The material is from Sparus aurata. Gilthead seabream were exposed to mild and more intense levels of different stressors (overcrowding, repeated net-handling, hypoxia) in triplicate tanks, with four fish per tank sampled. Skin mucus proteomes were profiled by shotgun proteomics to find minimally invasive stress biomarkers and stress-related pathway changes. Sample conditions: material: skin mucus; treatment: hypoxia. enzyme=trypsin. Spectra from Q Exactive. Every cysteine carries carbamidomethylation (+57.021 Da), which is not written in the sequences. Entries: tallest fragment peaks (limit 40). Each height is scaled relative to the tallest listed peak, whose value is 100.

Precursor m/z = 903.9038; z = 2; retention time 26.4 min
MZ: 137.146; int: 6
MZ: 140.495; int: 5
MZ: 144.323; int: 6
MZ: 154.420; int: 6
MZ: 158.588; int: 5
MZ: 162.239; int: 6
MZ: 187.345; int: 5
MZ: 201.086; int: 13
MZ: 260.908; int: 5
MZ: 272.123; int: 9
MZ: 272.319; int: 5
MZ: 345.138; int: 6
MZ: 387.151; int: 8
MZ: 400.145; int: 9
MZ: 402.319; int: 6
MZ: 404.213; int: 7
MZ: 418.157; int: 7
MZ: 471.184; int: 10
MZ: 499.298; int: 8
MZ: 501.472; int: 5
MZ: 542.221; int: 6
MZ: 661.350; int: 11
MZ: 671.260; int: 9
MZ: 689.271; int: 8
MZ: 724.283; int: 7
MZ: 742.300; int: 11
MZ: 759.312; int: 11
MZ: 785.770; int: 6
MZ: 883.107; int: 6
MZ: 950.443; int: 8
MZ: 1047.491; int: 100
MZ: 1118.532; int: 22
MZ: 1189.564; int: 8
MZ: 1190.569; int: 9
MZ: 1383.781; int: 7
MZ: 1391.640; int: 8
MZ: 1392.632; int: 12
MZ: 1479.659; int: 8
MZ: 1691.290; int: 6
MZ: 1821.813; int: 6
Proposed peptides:
- AEAGSSDAAPSSDGSLDAAK (prob. 0.90)
Modifications: none; Elemental formula: C71H115N21O34; Calculated monoisotopic mass: 1805.7915 Da; Mass error: +0.8 ppm; Intensity explained: 56%; Cleavages seen: 8 of 19; Protein match: General vesicular transport factor p115 (USO1, A0A671WUZ8); Neutral mass: 1805.793 Da
Peaks accounted for: 201.086 b2, 272.123 b3, 345.138 int. EAGS, 387.151 int. PSSD, 404.213 y4, 661.350 y7, 671.260 b8-18, 689.271 b8, 742.300 b9-18, 950.443 y10, 1047.491 y11, 1118.532 y12, 1189.564 y13, 1190.569 y13 isotope